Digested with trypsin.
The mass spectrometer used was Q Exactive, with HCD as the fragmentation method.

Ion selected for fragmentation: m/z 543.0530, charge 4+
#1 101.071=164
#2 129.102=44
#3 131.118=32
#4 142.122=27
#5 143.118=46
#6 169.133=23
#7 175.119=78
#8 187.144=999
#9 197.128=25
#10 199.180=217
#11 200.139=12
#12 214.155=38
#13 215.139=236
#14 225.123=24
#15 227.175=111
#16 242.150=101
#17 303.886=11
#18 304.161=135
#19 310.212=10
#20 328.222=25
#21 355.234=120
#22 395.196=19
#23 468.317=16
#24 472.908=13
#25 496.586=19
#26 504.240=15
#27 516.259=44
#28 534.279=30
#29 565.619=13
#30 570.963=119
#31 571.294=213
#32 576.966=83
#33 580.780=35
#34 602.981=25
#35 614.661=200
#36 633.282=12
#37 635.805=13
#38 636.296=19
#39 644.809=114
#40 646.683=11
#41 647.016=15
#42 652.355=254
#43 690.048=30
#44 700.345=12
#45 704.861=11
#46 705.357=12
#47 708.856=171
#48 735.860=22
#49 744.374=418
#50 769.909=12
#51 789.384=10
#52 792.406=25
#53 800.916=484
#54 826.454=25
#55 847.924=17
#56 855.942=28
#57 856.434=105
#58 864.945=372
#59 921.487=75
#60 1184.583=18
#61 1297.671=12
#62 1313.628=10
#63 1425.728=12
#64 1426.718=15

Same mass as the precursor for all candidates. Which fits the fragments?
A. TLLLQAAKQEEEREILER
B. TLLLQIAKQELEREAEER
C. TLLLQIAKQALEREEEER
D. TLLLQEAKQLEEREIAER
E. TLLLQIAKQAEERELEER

B fits best. Matching b and y ions: 12 for A, 23 for B, 18 for C, 13 for D and 18 for E.

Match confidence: near certain, 99%
Ions assigned:
  187.144 a2
  800.916 y13++
  744.374 y12++
  864.945 y14++
  652.355 y16+++
  215.139 b2
  199.180 LL-CO internal
  614.661 y15+++
  708.856 y11++
  101.071 Q immonium
  304.161 y2
  355.234 LLQ internal
  644.809 y10++
  227.175 LL internal
  856.434 y14-NH3++
  242.150 LQ internal
  576.966 y14+++
  175.119 y1
  921.487 y15++
  516.259 y8++
  214.155 LQ-CO internal
  580.780 y9++
  690.048 y17+++
  534.279 y13+++
  855.942 y14-H2O++
  197.128 b2-H2O
  792.406 y13-NH3++
  328.222 b3
  735.860 y12-NH3++
  395.196 y6++
  496.586 y12+++
  636.296 y10-NH3++
  468.317 LLLQ internal
  504.240 y4
  635.805 y10-H2O++
  472.908 y11+++
  633.282 y5
  700.345 y11-NH3++
  200.139 AK internal
  310.212 b3-H2O
  789.384 y6